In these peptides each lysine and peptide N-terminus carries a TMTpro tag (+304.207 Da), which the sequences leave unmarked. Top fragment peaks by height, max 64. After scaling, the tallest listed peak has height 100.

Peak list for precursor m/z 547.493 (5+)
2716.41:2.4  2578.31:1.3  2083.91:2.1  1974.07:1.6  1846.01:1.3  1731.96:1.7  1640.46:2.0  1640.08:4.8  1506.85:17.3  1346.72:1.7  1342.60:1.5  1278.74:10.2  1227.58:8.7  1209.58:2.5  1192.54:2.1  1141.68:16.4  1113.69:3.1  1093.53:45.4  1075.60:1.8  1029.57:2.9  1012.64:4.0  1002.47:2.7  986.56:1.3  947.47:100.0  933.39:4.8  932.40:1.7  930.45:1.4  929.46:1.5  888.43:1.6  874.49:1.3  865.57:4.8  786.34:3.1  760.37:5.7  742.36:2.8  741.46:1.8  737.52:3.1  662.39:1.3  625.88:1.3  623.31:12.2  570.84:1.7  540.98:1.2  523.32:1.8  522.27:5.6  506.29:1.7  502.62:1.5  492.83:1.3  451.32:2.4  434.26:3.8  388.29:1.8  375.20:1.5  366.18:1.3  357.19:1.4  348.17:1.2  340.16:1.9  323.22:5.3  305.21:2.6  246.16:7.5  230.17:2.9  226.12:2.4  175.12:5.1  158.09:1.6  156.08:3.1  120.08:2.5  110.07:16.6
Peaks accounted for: 175.12 y1 +R | 246.16 y2 +A | 375.20 y3 +E | 522.27 y4 +F | 623.31 y5 +T | 760.37 y6 +H | 888.43 y7 +Q | 1002.47 y8 +N | 1227.58 y10 +PQ | 1342.60 y11 +D | 737.52 b1 +K | 865.57 b2 +Q | 1012.64 b3 +F | 1141.68 b4 +E | 1278.74 b5 +H | 1506.85 b7 +LD | 1731.96 b9 +PQ | 1846.01 b10 +N | 1974.07 b11 +Q | 158.09 y1-NH3 | 357.19 y3-H2O | 742.36 y6-H2O | 1209.58 y10-H2O | 1113.69 a4 | 340.16 PQN internal | 366.18 HLD internal | 110.07 imm H | 120.08 imm F | 305.21 whole tag
What it could be:
#1 KQFEHLDPQNQHTFEAR | 99%
Modifications: only the fixed ones
Theoretical neutral mass: 2732.4280 Da
Matched intensity: 41%
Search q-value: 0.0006
From protein: Nucleobindin-1 (Nucb1, Q02819)
Residues: 135-151
Protein's organism: Mus musculus
Neutral mass: 2732.429 Da
Cleavage: one end was not made by the enzyme

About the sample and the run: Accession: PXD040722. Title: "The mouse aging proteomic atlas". Source organism: Mus musculus. Recorded for this sample: strain: C57BL/6J; genotype: wild type; mixed in run: ages 6, 15, 24 and 30 months. Protease: trypsin. Instrument = Orbitrap Fusion Lumos.